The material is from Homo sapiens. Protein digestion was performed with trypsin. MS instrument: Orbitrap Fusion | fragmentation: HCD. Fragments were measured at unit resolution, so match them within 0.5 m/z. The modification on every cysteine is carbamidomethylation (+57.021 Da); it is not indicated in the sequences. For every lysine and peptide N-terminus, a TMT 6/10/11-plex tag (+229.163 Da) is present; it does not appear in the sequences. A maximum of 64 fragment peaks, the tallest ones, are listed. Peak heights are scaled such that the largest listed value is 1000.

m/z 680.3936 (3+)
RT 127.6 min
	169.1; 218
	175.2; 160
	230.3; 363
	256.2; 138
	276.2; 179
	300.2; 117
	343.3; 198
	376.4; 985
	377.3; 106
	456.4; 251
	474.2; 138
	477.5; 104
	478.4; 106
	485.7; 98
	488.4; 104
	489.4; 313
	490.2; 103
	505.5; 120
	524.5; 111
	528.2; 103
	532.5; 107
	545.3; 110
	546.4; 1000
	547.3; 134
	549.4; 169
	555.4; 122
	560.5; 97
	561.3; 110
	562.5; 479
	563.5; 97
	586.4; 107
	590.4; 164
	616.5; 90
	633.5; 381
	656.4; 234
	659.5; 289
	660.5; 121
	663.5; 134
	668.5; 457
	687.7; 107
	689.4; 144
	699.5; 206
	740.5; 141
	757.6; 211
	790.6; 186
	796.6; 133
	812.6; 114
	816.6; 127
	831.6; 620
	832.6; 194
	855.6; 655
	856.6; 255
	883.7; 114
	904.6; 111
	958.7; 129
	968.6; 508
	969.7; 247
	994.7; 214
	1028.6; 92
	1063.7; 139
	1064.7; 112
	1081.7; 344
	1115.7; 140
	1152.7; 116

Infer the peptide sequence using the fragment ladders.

The neutral mass of the precursor (m/z 680.3936, 3+) is 2038.159 Da.

The y-ion series, read from the C-terminus, with a start of 19.018 (water plus a proton):
y1 376.4: +357.4 = K(+229.16)
y2 489.4: +113.0 = L/I
y3 546.4: +57.0 = G
y4 659.5: +113.1 = L/I
y5 790.6: +131.1 = M
y7 958.7: +168.1 = perhaps A + P (order unknown)
Step from the last y ion to MH+: 1080.5 = unidentified residues

From a start of one proton (1.007), the b ions read from the N-terminal end:
b1 343.3: +342.3 = L/I with the terminal +229.16
b2 456.4: +113.1 = L/I
b4 668.5: +212.1 = perhaps D + P, or L/I + V (order unknown)
b5 831.6: +163.1 = Y
b6 994.7: +163.1 = Y
b7 1081.7: +87.0 = S

Result: LL[212.1]YYS[168.1]MLGLK, incomplete where a mass is shown. L is written for L/I.

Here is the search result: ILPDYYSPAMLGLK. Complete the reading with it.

212.1 Da is PD, whose residues add up to 212.080.
168.1 Da is PA, whose residues add up to 168.090.
Its calculated mass is 2038.158 Da, and the precursor gives 2038.159.

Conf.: 99%
Peak identities:
b_1	343.3
y_1	376.4
y_1 isotope	377.3
b_2	456.4
y_2	489.4
y_2 isotope	490.2
b_7-H2O++	532.5
y_3	546.4
y_3 isotope	547.3
b_9-H2O++	616.5
y_4	659.5
y_4 isotope	660.5
b_4	668.5
y_5	790.6
b_5	831.6
y_7	958.7
b_6	994.7
y_8-NH3	1028.6
b_7-H2O	1063.7
b_7-H2O isotope	1064.7
b_7	1081.7